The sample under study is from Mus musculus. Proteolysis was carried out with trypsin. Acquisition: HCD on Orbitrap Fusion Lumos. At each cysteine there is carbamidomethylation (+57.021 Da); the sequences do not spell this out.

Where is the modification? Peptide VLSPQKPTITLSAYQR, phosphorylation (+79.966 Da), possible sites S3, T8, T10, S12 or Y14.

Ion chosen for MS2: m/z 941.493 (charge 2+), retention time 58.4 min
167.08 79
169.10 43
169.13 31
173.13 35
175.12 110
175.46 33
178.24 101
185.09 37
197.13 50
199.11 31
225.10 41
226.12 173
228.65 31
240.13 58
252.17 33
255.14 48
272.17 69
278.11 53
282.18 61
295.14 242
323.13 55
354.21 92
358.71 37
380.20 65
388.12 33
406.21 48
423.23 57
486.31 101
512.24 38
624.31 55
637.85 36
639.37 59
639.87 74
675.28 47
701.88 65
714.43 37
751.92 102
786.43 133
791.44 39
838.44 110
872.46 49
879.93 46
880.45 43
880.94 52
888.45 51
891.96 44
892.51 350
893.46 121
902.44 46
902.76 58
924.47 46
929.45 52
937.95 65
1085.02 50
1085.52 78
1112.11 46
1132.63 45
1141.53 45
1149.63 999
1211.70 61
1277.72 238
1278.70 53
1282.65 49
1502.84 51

The site of modification is S3; the peptide is VLS(ph)PQKPTITLSAYQR. A fit to y13^2+ at 751.92, y10 at 1149.63 and y11 at 1277.72 is obtained with S3 and not with T8. There is a fit between y7 at 838.44, y10 at 1149.63 and y11 at 1277.72 and S3, and none between y7 at 838.44, y10 at 1149.63 and y11 at 1277.72 and T10. What is seen for y7 at 838.44, y10 at 1149.63 and y11 at 1277.72 fits S3 and does not fit S12.

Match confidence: 0.99
Labelled peaks:
y1: 175.12
y5: 624.31
y7: 838.44
y10: 1149.63
y11: 1277.72
y11^2+: 639.37
y13: 1502.84
y13^2+: 751.92
y15^2+: 891.96
y14-98^2+: 786.43
b3-98: 282.18
parent-98^2+: 892.51
internal PT: 199.11
internal PQ: 226.12
internal PQK: 354.21
y11^2+ isotope: 639.87